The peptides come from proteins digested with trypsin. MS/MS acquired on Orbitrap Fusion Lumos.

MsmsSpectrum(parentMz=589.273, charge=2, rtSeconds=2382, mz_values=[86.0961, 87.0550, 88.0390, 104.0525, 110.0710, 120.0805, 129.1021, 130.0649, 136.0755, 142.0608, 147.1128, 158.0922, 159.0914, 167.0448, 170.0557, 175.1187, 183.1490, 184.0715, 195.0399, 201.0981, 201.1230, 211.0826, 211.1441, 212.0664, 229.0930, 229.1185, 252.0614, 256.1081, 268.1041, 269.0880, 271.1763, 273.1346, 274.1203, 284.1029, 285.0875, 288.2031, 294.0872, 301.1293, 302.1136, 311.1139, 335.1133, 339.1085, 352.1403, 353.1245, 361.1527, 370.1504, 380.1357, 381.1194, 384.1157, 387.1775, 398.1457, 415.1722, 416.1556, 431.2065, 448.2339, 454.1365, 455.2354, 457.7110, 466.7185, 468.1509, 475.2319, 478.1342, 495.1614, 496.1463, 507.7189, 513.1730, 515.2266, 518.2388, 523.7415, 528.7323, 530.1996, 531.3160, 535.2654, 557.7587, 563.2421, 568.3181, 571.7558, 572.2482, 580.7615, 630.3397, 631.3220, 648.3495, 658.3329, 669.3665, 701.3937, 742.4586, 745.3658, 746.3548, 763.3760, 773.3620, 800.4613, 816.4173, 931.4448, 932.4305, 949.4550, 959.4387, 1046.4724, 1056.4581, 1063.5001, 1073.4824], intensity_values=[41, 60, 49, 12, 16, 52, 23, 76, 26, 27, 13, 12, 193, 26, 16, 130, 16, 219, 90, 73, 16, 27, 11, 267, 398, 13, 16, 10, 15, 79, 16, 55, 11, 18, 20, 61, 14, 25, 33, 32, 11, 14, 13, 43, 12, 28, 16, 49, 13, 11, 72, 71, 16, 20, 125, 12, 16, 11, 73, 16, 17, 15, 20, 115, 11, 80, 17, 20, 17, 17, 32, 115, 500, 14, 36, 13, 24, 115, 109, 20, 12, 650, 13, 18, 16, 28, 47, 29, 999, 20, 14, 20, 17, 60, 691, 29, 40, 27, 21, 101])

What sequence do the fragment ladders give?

The precursor m/z of 589.273 at charge 2+ translates to a neutral mass of 1176.531 Da.

y ions read from the C-terminal end; the starting point is water plus a proton (19.018):
y1 175.1187: +156.1009 = R
y2 288.2031: +113.0844 = L/I
y3 448.2339: +160.0308 = C(+57.02)
y4 535.2654: +87.0315 = S
y5 648.3495: +113.0841 = L/I
y6 763.3760: +115.0265 = D
y7 949.4550: +186.0790 = W
y8 1063.5001: +114.0451 = N
Between the last y ion and the whole peptide (MH+): 114.04 = N

b ladder, read from the N-terminal end, beginning with a proton (1.007):
b2 229.0930: +228.0857 = a gap consistent with M + P, or N + N
b3 415.1722: +186.0792 = W
b4 530.1996: +115.0274 = D

NNWDLSC[+57.0215]LR is the matched peptide, and its calculated mass is 1176.535 Da. The ladders do not distinguish L from I.

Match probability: 0.99
Peaks accounted for:
| m/z | ion |
|---|---|
| 763.3760 | y6 |
| 949.4550 | y7 |
| 648.3495 | y5 |
| 535.2654 | y4 |
| 229.0930 | b2 |
| 212.0664 | b2-NH3 |
| 159.0914 | Imm-W |
| 175.1187 | y1 |
| 448.2339 | y3 |
| 580.7615 | precursor-NH3 2+ |
| 513.1730 | b4-NH3 |
| 466.7185 | y7-NH3 2+ |
| 201.0981 | a2 |
| 398.1457 | b3-NH3 |
| 415.1722 | b3 |
| 288.2031 | y2 |
| 87.0550 | a1 |
| 932.4305 | y7-NH3 |
| 273.1346 | internal NW-CO |
| 88.0390 | Imm-D |
| 745.3658 | y6-H2O |
| 86.0961 | Imm-L/I |
| 1046.4724 | y8-NH3 |
| 302.1136 | internal WD |
| 530.1996 | b4 |
| 746.3548 | y6-NH3 |
| 211.0826 | b2-H2O |
| 301.1293 | internal NW |
| 1063.5001 | y8 |
| 518.2388 | y4-NH3 |
| 630.3397 | y5-H2O |
| 431.2065 | y3-NH3 |
| 475.2319 | y7 2+ |
| 931.4448 | y7-H2O |
| 523.7415 | y8-NH3 2+ |
| 271.1763 | y2-NH3 |
| 201.1230 | internal LS |
| 416.1556 | internal NWD |
| 229.1185 | internal DL |
| 361.1527 | internal LSC[+57.0215] |
| 631.3220 | y5-NH3 |
| 158.0922 | y1-NH3 |
| 387.1775 | a3 |
| 274.1203 | internal C[+57.0215]L |